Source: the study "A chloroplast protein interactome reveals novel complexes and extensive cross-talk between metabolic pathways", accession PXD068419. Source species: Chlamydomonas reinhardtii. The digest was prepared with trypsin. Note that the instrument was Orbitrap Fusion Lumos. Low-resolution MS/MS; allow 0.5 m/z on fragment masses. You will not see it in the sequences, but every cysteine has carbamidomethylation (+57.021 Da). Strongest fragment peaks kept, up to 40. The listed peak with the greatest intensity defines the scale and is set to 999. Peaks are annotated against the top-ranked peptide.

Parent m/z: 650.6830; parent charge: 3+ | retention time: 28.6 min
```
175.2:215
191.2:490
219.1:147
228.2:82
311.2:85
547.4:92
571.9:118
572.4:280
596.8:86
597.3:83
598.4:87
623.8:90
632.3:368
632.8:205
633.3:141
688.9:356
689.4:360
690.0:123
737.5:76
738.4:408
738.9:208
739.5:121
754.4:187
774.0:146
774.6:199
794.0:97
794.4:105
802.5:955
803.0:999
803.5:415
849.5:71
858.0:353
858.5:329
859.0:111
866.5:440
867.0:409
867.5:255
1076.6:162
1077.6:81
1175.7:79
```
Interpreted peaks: 175.2 [y1], 598.4 [y4], 754.4 [y5], 547.4 [y8^2], 596.8 [y9^2], 632.3 [y10^2], 688.9 [y11^2], 738.4 [y12^2], 774.0 [y13^2], 802.5 [y14^2], 866.5 [y15^2], 219.1 [b2], 737.5 [y5-NH3], 1076.6 [y8-NH3], 1175.7 [y9-NH3], 191.2 [a2], 1077.6 [y8-NH3 isotope]
First choice: AFQGAVIAVSHDRYFLR
Est. probability: 99%
Other contenders: none close
Elemental formula: C90H136N26O23; Monoisotopic mass: 1949.0272 Da; Error: +0.0 ppm; Matched intensity: 46%; Cleavages seen: 11 of 16; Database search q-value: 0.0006; Protein match: ABC transporter domain-containing protein (CHLRE_08g372250v5, A0A2K3DH98); Order not shown by the fragments: A1-F2, S10-D12, Y14-L16